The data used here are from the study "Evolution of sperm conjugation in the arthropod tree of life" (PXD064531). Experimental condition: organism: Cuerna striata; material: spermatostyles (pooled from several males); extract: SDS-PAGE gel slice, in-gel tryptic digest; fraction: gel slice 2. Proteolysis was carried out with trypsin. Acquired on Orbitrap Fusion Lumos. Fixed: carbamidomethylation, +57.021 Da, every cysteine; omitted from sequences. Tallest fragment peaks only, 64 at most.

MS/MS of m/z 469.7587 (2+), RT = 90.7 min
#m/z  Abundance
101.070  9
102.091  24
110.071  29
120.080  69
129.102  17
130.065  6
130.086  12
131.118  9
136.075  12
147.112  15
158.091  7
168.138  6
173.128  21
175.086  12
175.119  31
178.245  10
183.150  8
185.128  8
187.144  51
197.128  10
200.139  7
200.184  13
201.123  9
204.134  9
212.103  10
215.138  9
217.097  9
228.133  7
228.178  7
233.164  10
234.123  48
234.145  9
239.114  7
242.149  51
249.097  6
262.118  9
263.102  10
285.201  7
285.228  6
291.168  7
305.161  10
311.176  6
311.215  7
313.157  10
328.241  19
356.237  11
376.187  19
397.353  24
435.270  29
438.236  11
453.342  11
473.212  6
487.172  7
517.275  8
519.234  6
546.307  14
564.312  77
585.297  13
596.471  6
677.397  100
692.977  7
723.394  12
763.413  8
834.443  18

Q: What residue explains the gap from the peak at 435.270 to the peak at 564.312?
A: The match is glutamate (E): gap 129.042, residue mass 129.043.

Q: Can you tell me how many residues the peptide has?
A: Residue count: 7.

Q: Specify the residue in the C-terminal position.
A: R (arginine).

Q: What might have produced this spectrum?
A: NFIELFR
Conf.: probable, 85%
Next best: something unlisted - outside chance, 15%

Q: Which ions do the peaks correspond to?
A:
120.080,Imm-F
158.091,y(1)-NH3+
175.119,y(1)+
234.123,a(2)+
262.118,b(2)+
305.161,y(2)-NH3+
435.270,y(3)+
546.307,y(4)-H2O+
564.312,y(4)+
677.397,y(5)+

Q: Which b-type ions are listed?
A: b2.